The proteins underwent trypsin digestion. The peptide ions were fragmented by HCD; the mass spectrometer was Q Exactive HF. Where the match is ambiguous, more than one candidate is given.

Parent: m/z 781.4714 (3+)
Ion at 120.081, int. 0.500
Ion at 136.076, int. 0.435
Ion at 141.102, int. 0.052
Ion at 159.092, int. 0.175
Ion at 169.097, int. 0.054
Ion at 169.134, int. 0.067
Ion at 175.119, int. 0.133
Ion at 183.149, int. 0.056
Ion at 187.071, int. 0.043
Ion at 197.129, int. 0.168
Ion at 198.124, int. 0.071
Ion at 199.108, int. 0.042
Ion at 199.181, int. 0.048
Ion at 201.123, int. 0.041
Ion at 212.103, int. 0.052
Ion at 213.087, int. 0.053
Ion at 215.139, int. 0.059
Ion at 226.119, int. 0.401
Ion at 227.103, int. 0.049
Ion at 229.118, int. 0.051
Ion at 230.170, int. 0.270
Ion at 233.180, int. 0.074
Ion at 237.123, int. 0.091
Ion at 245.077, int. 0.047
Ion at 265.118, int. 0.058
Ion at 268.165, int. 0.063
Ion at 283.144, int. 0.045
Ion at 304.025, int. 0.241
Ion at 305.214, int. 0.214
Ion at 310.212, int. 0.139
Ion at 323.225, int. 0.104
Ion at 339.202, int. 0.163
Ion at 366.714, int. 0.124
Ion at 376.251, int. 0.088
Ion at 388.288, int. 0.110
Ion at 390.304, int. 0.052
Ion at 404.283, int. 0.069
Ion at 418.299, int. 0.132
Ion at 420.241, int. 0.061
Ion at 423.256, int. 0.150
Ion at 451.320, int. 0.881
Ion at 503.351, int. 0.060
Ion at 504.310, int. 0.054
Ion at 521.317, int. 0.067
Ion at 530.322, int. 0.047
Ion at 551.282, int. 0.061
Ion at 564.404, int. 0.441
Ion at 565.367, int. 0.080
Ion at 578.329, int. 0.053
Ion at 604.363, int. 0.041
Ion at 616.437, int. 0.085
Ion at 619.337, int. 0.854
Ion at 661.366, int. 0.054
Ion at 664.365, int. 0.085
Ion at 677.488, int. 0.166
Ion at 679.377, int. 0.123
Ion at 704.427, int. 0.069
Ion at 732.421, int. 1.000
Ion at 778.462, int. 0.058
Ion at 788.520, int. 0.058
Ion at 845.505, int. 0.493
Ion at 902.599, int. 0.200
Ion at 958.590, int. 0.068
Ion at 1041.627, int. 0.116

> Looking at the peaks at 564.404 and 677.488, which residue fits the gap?
Gap 113.084: leucine or isoleucine (L/I), residue mass 113.084.

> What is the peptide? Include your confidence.
[TMTpro]-AGADIIITYFAPQLLK[TMTpro] (0.99)

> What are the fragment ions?
imm F = 120.081, imm Y = 136.076, internal AP-CO = 141.102, internal AP = 169.097, internal AD = 187.071, internal IT-H2O = 197.129, internal PQ-CO = 198.124, internal DI-CO = 201.123, internal IT = 215.139, internal PQ = 226.119, internal DI = 229.118, internal TY-CO = 237.123, internal TY = 265.118, whole tag = 305.214, internal PQL = 339.202, b1 = 376.251, y1 = 451.320, b3 = 504.310, y2 = 564.404, b4 = 619.337, y3 = 677.488, a5 = 704.427, b5 = 732.421, y4-NH3 = 788.520, b6 = 845.505, y5 = 902.599, b7 = 958.590, b8-H2O = 1041.627

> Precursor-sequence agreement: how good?
The mass error is +0.7 ppm, as the calculated m/z is 781.4708.

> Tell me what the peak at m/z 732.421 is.
The annotation at m/z 732.421 is b5, which stands for the first 5 residues (AGADI), charge 1+.

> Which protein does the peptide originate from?
Delta-aminolevulinic acid dehydratase (Alad, P06214), residues 310 to 325.